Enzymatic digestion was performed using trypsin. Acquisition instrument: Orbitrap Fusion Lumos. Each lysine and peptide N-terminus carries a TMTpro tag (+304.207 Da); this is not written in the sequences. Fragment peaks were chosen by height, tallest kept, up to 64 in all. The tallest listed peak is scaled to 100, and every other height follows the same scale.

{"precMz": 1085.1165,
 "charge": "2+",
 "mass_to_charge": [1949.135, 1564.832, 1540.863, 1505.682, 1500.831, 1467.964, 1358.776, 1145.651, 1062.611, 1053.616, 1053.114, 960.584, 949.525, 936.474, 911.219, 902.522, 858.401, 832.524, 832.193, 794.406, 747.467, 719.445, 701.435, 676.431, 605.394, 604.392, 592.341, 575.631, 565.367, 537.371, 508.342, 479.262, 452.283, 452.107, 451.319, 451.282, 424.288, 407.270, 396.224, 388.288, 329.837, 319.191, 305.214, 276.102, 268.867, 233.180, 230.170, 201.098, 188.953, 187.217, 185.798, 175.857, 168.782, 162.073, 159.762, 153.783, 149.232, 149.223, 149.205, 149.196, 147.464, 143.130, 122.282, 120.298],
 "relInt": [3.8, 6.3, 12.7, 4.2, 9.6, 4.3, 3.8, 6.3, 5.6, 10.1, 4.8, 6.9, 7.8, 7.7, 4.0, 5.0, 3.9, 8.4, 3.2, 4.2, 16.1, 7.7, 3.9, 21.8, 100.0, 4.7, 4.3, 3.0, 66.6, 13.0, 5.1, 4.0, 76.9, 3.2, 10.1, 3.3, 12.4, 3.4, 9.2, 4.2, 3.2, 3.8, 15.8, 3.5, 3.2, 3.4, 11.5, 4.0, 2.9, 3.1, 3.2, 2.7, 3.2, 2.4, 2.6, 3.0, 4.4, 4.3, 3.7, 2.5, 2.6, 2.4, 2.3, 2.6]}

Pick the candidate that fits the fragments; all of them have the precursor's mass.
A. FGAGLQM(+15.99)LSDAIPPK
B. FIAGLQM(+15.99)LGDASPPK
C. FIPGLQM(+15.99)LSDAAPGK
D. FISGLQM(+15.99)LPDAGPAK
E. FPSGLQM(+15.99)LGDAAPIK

C fits best. Ion types: b and y; matched: 2 for A, 3 for B, 13 for C, 5 for D and 2 for E.

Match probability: 99%
Ion assignments: internal-QM(+15.99) = 276.102 | whole tag = 305.214 | internal-PGLQ = 396.224 | a1 = 424.288 | y1 = 451.319 | b1 = 452.283 | y2 = 508.342 | a2 = 537.371 | b2 = 565.367 | y3 = 605.394 | y4 = 676.431 | b4-H2O = 701.435 | b4 = 719.445 | y5 = 747.467 | b5 = 832.524 | y7 = 949.525 | b6 = 960.584 | prec-CH4SO(2+) = 1053.114 | prec-CH4SO(2+) 13C = 1053.616 | y8 = 1062.611 | y9-CH4SO = 1145.651 | b12-CH4SO = 1500.831 | y13-CH4SO = 1540.863 | b12 = 1564.832